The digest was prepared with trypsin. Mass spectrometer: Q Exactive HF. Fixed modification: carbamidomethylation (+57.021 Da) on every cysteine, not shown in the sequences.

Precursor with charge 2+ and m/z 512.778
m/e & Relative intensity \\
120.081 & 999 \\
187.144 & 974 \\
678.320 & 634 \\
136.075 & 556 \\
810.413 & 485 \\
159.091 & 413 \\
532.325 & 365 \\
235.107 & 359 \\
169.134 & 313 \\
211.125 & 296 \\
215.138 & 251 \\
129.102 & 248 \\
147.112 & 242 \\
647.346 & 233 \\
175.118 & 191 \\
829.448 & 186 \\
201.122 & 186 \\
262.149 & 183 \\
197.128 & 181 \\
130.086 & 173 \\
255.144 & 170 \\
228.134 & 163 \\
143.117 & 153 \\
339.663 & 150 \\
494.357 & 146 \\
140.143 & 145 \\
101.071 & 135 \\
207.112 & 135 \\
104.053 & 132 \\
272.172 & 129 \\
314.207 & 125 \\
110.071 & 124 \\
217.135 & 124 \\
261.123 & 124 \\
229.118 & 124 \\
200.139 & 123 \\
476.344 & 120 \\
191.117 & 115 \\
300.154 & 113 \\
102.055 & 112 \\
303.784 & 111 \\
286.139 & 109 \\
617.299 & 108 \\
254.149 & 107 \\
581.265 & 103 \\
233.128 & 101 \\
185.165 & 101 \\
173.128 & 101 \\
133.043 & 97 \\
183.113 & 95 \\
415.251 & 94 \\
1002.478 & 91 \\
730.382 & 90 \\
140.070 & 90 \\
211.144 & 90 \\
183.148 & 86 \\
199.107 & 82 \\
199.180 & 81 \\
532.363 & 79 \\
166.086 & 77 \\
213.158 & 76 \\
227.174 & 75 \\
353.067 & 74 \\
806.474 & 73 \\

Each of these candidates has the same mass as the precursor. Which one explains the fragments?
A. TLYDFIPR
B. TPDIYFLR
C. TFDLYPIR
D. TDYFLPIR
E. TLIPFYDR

A, sequence TLYDFIPR. Match counts for b and y ions: 6 for A, 2 for B, 1 for C, 1 for D and 3 for E.

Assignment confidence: 0.98
Peak identities: 120.08 (F immonium) | 136.08 (Y immonium) | 175.12 (y_1) | 187.14 (a_2) | 197.13 (b_2-H2O) | 215.14 (b_2) | 255.14 (y_2-NH3) | 272.17 (y_2) | 532.33 (y_4) | 647.35 (y_5) | 810.41 (y_6)